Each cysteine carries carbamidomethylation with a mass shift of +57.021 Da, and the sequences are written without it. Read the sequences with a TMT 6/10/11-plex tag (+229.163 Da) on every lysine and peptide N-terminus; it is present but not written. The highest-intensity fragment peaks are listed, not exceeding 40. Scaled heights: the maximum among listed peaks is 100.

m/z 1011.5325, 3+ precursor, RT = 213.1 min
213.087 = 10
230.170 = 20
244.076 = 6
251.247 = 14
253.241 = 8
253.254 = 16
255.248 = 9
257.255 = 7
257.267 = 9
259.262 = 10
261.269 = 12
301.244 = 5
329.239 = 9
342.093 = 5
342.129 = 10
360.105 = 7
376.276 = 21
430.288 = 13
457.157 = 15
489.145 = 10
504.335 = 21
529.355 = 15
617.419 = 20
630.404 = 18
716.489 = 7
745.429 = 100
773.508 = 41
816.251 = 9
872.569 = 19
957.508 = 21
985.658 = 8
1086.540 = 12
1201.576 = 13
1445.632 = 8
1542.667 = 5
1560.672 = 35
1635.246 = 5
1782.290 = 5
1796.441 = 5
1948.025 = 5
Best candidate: VTVTDPDEDEDDLCTILVGVLQK
Match probability: 0.99
Mods: only the fixed ones | Chemical formula: C125[13C]8H220N28[15N]2O47S | Error: +2.6 ppm | Share of listed intensity explained: 78% | Bond coverage: 16 of 22 | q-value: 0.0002 | Protein match: Calpain, invertebrate (MGAL_10B085742, A0A8B6BV54) | Protein positions: 296-318 | Species: Mytilus galloprovincialis | Neutral mass: 3031.576 Da | Residues the ladder does not order: P6-D7, E10-D12, L13-I16
Annotation: [(376.28, "y1"), (504.34, "y2"), (617.42, "y3"), (716.49, "y4"), (773.51, "y5"), (872.57, "y6"), (985.66, "y7"), (329.24, "b1"), (430.29, "b2"), (529.36, "b3"), (630.40, "b4"), (745.43, "b5"), (957.51, "b7"), (1086.54, "b8"), (1201.58, "b9"), (1560.67, "b12"), (1542.67, "b12-18"), (301.24, "a1"), (213.09, "int DP"), (342.09, "int DED-18"), (342.13, "int PDE"), (360.11, "int DED"), (457.16, "int DPDE"), (489.15, "int DEDE"), (230.17, "tag ion")]

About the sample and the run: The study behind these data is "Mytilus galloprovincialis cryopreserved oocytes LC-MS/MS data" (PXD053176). The sample derives from Mytilus galloprovincialis. Conditions of this sample: material: oocytes; multiplexed conditions: seawater control, DMSO 1.5 M, ethylene glycol 1.5 M, each cryoprotectant with flash freezing or monitored slow freezing; fraction: 5. Proteins were cut into peptides with trypsin. The measurements were made on LTQ Orbitrap Elite.